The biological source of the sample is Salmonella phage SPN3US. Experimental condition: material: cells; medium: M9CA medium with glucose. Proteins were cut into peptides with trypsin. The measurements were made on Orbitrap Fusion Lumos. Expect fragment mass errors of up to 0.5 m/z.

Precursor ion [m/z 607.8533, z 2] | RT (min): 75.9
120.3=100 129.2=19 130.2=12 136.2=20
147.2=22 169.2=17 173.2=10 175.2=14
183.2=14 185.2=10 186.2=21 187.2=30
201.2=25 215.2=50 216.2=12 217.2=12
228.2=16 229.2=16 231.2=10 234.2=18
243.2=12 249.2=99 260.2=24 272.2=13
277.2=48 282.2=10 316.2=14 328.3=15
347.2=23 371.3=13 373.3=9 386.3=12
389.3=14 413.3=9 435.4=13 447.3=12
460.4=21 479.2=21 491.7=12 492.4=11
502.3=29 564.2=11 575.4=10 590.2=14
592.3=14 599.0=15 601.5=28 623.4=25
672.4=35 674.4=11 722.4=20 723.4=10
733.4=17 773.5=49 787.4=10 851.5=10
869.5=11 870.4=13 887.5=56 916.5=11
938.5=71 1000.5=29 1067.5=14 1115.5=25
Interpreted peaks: {"y1 +K": 147.2, "y2 +L": 260.2, "y3 +E": 389.3, "y4 +L": 502.3, "y5 +V": 601.5, "y6 +A": 672.4, "y7 +T": 773.5, "y8 +N": 887.5, "y9 +L": 1000.5, "y10 +D": 1115.5, "b2 +VD": 215.2, "b3 +L": 328.3, "y2-NH3": 243.2, "y3-H2O": 371.3, "y8-H2O": 869.5, "y8-NH3": 870.4, "b9-NH3": 938.5, "a2": 187.2, "prec-H2O(2+)": 599.0}
Peptide call: VDLNTAVLELK (99%)
PTMs: none; Elemental formula: C54H95N13O18; Monoisotopic mass: 1213.6918 Da; Error: +0.2 ppm; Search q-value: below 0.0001; Organism: Salmonella phage; Observed mass: 1213.692 Da